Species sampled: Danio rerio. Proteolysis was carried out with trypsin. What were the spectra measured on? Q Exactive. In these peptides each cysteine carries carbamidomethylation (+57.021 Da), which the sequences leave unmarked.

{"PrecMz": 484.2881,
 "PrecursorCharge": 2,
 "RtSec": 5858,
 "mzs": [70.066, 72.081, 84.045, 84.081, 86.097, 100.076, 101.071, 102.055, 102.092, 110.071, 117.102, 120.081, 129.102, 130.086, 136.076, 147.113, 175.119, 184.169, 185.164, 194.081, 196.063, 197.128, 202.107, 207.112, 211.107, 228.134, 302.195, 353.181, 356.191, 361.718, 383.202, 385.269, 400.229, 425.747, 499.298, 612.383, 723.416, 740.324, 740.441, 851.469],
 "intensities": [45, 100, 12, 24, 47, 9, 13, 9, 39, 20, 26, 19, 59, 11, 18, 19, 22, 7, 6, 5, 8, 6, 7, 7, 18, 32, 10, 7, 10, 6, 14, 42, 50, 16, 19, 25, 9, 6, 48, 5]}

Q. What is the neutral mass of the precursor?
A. It is 966.562 Da, since (m/z − 1.00728) × 2 gives that value.

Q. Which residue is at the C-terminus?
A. Arginine, R.

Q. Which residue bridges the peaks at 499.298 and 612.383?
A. Observed 113.085, residue mass 113.084, matched to leucine or isoleucine (L/I).

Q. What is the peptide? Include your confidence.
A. VQQLVPQR, 99%

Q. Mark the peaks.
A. 175.119 y1 | 400.229 y3 | 499.298 y4 | 612.383 y5 | 740.441 y6 | 228.134 b2 | 356.191 b3 | 383.202 y3-NH3 | 723.416 y6-NH3 | 851.469 y7-NH3 | 211.107 b2-NH3 | 197.128 internal-VP | 70.066 imm(P) | 72.081 imm(V) | 84.045 imm(Q-NH3) | 86.097 imm(L/I) | 101.071 imm(Q)

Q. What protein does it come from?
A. Alpha-actinin-4 isoform X2 (actn4, A0A8M9QL95), residues 616 to 623.

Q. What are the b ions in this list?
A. b2 and b3.